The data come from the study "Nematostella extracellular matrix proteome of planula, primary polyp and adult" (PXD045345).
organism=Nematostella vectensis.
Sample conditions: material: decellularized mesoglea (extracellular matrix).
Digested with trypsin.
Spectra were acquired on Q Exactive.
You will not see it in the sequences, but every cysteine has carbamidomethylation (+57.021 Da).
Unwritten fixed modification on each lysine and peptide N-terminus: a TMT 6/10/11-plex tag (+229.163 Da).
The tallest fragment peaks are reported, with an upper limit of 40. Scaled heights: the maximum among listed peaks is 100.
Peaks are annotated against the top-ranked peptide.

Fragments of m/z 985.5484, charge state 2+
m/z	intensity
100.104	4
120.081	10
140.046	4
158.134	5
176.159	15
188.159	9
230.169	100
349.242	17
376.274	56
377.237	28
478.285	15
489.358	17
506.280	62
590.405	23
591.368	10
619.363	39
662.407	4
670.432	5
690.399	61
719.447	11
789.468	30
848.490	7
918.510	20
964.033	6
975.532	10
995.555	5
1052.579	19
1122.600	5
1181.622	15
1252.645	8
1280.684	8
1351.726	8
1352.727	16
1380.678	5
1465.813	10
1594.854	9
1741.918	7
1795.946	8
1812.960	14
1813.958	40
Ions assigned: y1 +K at 376.274, y2 +L at 489.358, y3 +T at 590.405, y4 +E at 719.447, y5 +E at 848.490, y6 +F at 995.555, y7 +G at 1052.579, y8 +E at 1181.622, y9 +V at 1280.684, y10 +A at 1351.726, b1 +F at 377.237, b2 +E at 506.280, b3 +L at 619.363, b4 +A at 690.399, b5 +V at 789.468, b6 +E at 918.510, b7 +G at 975.532, b8 +F at 1122.600, b10 +EE at 1380.678, a1 at 349.242, a2 at 478.285, a3 at 591.368, a4 at 662.407, imm. F at 120.081, cleaved tag at 230.169
Match: FELAVEGFEETLK (secure)
Modified residues: only the fixed ones
Precursor mass error: +0.4 ppm
Bond coverage: 12 of 12
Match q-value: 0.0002
Protein match: procollagen-proline 3-dioxygenase (NEMVEDRAFT_v1g182009, A7RU51)
Position in protein: 43-55
Observed mass: 1969.082 Da
Order not fixed by the main ion series: none